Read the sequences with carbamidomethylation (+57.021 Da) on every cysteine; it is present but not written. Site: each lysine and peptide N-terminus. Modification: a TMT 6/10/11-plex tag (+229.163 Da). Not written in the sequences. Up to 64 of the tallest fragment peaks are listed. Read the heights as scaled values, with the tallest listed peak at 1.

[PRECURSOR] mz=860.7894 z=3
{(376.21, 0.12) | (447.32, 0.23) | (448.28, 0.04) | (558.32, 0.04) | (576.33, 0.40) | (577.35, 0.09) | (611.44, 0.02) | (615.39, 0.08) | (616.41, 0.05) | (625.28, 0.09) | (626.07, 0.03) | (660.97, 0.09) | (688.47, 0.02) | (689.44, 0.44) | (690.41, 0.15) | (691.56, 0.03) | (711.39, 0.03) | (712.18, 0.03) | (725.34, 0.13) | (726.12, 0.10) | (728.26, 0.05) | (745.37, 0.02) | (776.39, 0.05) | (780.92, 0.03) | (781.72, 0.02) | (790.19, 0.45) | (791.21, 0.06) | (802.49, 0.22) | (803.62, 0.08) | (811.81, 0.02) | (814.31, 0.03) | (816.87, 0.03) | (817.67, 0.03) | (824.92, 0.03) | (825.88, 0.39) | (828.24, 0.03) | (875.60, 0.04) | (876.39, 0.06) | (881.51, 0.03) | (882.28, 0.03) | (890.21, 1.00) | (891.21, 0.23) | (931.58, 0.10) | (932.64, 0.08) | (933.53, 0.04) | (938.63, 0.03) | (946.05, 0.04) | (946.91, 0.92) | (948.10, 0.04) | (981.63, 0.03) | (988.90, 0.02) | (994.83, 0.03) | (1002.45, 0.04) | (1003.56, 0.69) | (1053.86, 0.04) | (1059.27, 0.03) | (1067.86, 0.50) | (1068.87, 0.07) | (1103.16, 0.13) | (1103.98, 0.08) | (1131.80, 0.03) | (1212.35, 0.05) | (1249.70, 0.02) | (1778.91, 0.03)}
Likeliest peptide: RNDIFGSTEAEEAEILEAK [99%]
PTMs: only the fixed ones; Calculated mass: 2579.3485 Da; Error: -0.8 ppm; Backbone bonds with an ion: 13 of 18; Order not fixed by the main ion series: R1-D3, I4-F5, S7-E9
Matched peaks:
376.21: y(1) +K
447.32: y(2) +A
576.33: y(3) +E
689.44: y(4) +L
802.49: y(5) +I
931.58: y(6) +E
824.92: y(13) 2+
615.39: b(3) +RND
875.60: b(5) +IF
1249.70: b(9)
625.28: b(9) 2+
660.97: b(10) 2+ +A
725.34: b(11) 2+ +E
790.19: b(12) 2+ +E
825.88: b(13) 2+ +A
1778.91: b(14) +E
890.21: b(14) 2+
946.91: b(15) 2+ +I
1067.86: b(17) 2+ +LE
1103.16: b(18) 2+ +A
558.32: y(3)-H2O
711.39: b(4)-NH3
448.28: y(2) isotope
577.35: y(3) isotope
690.41: y(4) isotope
803.62: y(5) isotope

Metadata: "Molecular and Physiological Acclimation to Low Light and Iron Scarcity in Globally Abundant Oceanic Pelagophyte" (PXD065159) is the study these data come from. The sample was obtained from Pelagomonas calceolata. Sample details: strain: CCMP1756; material: cells; medium: Aquil synthetic seawater; mixed conditions: iron replete, deplete and resupply at high and low light, day and night, plus pooled reference; fraction: 3. Protease: trypsin. The measurements used LTQ Orbitrap Velos as the mass spectrometer and CID for fragmentation. The fragment scans are low resolution (about ±0.5 m/z).